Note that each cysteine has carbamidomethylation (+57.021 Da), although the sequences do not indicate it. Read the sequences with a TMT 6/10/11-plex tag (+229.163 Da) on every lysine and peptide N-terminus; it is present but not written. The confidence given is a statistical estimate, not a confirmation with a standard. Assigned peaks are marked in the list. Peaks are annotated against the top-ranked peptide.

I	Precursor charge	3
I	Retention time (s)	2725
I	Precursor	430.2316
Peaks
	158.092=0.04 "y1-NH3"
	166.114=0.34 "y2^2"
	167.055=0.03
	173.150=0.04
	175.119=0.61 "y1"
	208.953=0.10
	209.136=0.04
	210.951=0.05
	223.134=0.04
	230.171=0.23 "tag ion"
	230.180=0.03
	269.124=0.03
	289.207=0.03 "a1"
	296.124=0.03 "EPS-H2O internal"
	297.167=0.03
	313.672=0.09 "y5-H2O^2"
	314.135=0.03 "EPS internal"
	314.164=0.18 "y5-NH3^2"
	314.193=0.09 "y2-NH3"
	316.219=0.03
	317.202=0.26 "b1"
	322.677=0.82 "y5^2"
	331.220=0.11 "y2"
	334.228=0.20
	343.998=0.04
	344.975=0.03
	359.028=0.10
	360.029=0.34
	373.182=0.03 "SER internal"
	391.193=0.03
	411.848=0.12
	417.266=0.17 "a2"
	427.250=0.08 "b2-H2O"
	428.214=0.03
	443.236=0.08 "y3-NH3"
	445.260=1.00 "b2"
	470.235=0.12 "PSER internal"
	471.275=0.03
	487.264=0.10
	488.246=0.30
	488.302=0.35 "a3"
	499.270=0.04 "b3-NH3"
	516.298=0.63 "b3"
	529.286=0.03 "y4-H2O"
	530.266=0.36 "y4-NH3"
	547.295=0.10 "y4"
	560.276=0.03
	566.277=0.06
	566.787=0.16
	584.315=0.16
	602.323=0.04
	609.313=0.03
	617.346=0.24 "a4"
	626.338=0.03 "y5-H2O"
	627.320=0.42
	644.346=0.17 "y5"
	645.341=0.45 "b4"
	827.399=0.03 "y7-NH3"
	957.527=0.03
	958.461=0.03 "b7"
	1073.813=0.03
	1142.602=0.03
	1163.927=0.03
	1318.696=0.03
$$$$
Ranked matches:
1) SQAEPSERR (0.99)
Modified residues: only the fixed ones
Elemental formula: C49[13C]4H90N17[15N]O19
Monoisotopic mass: 1287.6734 Da
Precursor error: -0.3 ppm
Share of listed intensity explained: 71%
Bonds covered: 7 of 8
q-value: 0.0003
Protein's organism: Homo sapiens
Precursor neutral mass: 1287.673 Da

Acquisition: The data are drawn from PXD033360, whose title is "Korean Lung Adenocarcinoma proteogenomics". Source organism: Homo sapiens. Recorded for this sample: material: lung tissue; clinical group: never-smoker lung adenocarcinoma without EGFR or ALK alteration; extract: tryptic peptides, high-pH reversed-phase fraction, global proteome; fraction: 6. The proteins underwent trypsin digestion. MS2 spectra: HCD, acquired on Q Exactive.